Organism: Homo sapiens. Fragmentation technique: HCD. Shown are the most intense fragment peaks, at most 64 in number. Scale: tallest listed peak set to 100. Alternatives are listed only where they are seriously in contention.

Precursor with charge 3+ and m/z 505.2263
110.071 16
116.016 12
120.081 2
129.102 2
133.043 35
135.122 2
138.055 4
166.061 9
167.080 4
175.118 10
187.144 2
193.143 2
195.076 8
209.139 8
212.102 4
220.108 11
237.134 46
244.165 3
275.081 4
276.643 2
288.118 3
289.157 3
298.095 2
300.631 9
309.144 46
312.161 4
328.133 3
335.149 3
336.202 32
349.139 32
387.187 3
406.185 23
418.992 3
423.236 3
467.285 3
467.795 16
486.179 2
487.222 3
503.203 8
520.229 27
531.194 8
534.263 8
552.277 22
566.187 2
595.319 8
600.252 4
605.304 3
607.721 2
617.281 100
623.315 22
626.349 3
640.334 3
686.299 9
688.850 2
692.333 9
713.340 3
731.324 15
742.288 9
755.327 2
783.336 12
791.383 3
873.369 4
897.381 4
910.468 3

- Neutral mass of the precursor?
  (m/z − 1.00728) × 3 = 1512.657 Da.

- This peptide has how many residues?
  Residue count: 13.

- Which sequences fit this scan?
  VHVSEAC(+57.02)NPNAC(+57.02)R
Match confidence: 99%

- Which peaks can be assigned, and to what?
  immonium H (110.071), immonium C(cam) (133.043), y1 (175.118), a2 (209.139), int. NP (212.102), b2 (237.134), int. C(+57.02)N (275.081), b5++ (276.643), int. SEA (288.118), y5-NH3++ (300.631), y5++ (309.144), b6++ (312.161), y2 (335.149), b3 (336.202), int. VSEA (387.187), y3 (406.185), b4 (423.236), int. C(+57.02)NPN (486.179), y4-NH3 (503.203), y4 (520.229), b5-H2O (534.263), b5 (552.277), a6 (595.319), y5-NH3 (600.252), b6-H2O (605.304), y5 (617.281), b6 (623.315), y6 (731.324), b8 (897.381)